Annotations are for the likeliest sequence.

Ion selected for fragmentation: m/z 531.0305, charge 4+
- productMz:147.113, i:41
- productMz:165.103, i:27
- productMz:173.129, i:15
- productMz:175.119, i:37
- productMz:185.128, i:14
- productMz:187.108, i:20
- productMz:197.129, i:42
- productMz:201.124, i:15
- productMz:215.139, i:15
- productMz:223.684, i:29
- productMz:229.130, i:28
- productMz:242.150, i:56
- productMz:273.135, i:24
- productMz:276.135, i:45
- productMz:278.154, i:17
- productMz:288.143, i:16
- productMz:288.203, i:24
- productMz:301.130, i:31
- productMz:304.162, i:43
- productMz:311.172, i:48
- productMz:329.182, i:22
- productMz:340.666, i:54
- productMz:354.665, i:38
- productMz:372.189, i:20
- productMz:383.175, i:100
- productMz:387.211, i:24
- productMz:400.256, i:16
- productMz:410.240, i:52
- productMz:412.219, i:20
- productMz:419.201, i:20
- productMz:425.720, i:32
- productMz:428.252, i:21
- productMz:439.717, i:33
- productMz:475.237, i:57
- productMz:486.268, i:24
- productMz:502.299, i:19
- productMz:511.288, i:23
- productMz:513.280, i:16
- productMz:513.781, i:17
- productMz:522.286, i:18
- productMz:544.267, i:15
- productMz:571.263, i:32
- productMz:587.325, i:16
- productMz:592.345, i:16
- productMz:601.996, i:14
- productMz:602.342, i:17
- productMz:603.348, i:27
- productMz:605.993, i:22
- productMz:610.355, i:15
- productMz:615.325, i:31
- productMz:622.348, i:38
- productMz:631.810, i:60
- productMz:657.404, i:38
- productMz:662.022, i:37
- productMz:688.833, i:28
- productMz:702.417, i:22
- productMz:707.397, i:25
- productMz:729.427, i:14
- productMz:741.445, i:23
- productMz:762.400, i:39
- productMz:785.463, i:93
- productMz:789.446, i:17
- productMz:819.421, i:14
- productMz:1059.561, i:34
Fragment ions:
  147.113 y1
  242.150 internal GIA
  273.135 a2
  278.154 y2
  301.130 b2
  354.665 b6++
  383.175 b7++
  439.717 b8++
  475.237 b9++
  571.263 b5
  615.325 b18+++
  622.348 y12++
  662.022 y19+++
  707.397 y14++
  741.445 y6
  1059.561 y10
Likeliest peptide: HYAQAHGIAISSGSPRPIMK
Probability: 0.99
Modified residues: none; Precursor mass error: -1.0 ppm; Intensity explained: 33%; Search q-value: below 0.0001; Protein match: Metastasis-associated protein MTA3 (MTA1-like, A0A0B4KG70)

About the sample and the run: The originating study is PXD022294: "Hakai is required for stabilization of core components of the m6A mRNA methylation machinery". Source organism: Drosophila melanogaster. Experimental condition: strain: S2R+; material: cells; genotype: control knockdown (lacZ dsRNA). The protease here was trypsin. MS2 spectra: HCD, acquired on Q Exactive Plus.